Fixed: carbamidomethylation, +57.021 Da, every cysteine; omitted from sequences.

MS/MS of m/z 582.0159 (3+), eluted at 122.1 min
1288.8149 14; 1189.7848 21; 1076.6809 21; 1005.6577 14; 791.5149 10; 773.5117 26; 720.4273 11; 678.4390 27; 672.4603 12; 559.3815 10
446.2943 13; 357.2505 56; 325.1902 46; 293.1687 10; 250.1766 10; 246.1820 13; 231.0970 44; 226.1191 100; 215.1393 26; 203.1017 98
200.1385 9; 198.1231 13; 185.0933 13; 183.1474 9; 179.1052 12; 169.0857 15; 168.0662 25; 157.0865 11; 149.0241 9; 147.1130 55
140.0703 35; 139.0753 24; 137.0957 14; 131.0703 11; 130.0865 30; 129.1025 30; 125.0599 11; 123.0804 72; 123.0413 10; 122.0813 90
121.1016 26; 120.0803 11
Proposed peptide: TEPQVLATLLHALPLK
Certainty: 99%
Mods: none; Theoretical neutral mass: 1743.0295 Da; Error: -2.1 ppm; Matched intensity: 42%; Taxon: Rattus norvegicus; Precursor neutral mass: 1743.026 Da; Order taken from the database: T1-E2, P3-Q4, T8-L9, H11-L13, P14-L15
Fragment annotation:
1288.8149 14 "y12"; 1189.7848 21 "y11"; 1076.6809 21 "y10"; 1005.6577 14 "y9"; 791.5149 10 "y7"; 773.5117 26 "?"; 720.4273 11 "?"; 678.4390 27 "y6"; 672.4603 12 "?"; 559.3815 10 "?"
446.2943 13 "?"; 357.2505 56 "y3"; 325.1902 46 "PQV internal"; 293.1687 10 "?"; 250.1766 10 "?"; 246.1820 13 "?"; 231.0970 44 "b2"; 226.1191 100 "?"; 215.1393 26 "?"; 203.1017 98 "a2"
200.1385 9 "?"; 198.1231 13 "?"; 185.0933 13 "?"; 183.1474 9 "?"; 179.1052 12 "?"; 169.0857 15 "?"; 168.0662 25 "?"; 157.0865 11 "?"; 149.0241 9 "?"; 147.1130 55 "y1"
140.0703 35 "?"; 139.0753 24 "?"; 137.0957 14 "?"; 131.0703 11 "?"; 130.0865 30 "y1-17"; 129.1025 30 "y1-18"; 125.0599 11 "?"; 123.0804 72 "?"; 123.0413 10 "?"; 122.0813 90 "?"
121.1016 26 "?"; 120.0803 11 "?"

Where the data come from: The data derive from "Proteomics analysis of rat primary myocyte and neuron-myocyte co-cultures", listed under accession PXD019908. This one is from Rattus norvegicus. Sample details: material: neonatal cardiomyocyte and sympathetic neuron co-culture cells; treatment: co-culture with sympathetic stellate neurons. The sample was digested using trypsin. Spectra were acquired on Q Exactive.